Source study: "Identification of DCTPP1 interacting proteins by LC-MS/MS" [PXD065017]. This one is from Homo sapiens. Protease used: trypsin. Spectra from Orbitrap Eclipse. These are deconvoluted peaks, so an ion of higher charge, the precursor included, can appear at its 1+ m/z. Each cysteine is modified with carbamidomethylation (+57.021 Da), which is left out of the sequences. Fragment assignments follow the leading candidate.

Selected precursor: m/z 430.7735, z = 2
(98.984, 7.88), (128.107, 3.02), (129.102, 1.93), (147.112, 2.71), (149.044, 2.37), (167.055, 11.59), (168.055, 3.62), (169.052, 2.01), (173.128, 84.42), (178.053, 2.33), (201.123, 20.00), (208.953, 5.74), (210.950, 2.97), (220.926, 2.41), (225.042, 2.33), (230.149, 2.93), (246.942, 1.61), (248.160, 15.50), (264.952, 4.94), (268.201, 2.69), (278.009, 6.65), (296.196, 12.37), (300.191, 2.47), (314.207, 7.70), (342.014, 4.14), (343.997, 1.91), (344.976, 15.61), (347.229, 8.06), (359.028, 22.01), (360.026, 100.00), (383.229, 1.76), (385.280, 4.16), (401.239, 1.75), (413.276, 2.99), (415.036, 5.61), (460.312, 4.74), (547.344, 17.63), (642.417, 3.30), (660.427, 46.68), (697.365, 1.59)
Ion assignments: y1 (147.11) | y2 (248.16) | y3 (347.23) | y4 (460.31) | y5 (547.34) | y6 (660.43) | b2 (201.12) | b3 (314.21) | b4 (401.24) | y1-H2O (129.10) | y2-H2O (230.15) | y6-H2O (642.42) | b3-H2O (296.20) | b4-H2O (383.23) | a2 (173.13) | internal-SLV (300.19) | internal-LSLV (413.28)
Leading candidate: SILSLVTK
Confidence: 99%
Explained intensity: 52% | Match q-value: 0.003 | From protein: Interleukin enhancer-binding factor 2 (ILF2, Q12905) | Residues: 73-80 | Neutral mass: 859.532 Da | Order not shown by the fragments: S1-I2